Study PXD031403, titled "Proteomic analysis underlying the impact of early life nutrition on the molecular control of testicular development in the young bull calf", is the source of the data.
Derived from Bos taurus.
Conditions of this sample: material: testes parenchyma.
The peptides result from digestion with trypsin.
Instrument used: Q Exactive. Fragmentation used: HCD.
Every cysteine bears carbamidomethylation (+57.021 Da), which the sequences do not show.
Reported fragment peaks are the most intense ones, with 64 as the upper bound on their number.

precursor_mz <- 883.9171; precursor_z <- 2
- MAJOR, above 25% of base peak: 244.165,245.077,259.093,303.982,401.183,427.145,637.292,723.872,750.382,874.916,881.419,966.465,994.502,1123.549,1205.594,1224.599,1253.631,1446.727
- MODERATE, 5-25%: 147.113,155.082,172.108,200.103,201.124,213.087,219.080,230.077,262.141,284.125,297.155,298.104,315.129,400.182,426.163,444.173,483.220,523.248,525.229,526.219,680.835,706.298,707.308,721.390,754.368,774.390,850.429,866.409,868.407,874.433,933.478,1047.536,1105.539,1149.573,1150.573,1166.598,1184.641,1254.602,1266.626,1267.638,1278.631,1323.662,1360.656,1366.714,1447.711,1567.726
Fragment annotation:
147.113 → y1 +K
262.141 → y2 +D
523.248 → y4 +NF
637.292 → y5 +N
750.382 → y6 +L
881.419 → y7 +M
994.502 → y8 +I
1123.549 → y9 +E
1224.599 → y10 +T
1323.662 → y11 +V
1567.726 → y13 +DE
200.103 → b2 +QA
315.129 → b3 +D
444.173 → b4 +E
1105.539 → y9-H2O
298.104 → b3-NH3
426.163 → b4-H2O
427.145 → b4-NH3
525.229 → b5-H2O
526.219 → b5-NH3
868.407 → b8-H2O
172.108 → a2
874.916 → precursor-H2O^2+
201.124 → internal VT
245.077 → internal DE
Sequence: QADEVTEIMLNNFDK 99%
Modifications: none
Precursor mass error: +0.2 ppm
Bond coverage: 12 of 14
Protein match: Vesicle-associated membrane protein 5 (VAMP5, Q2KHY2)
Organism: Bos taurus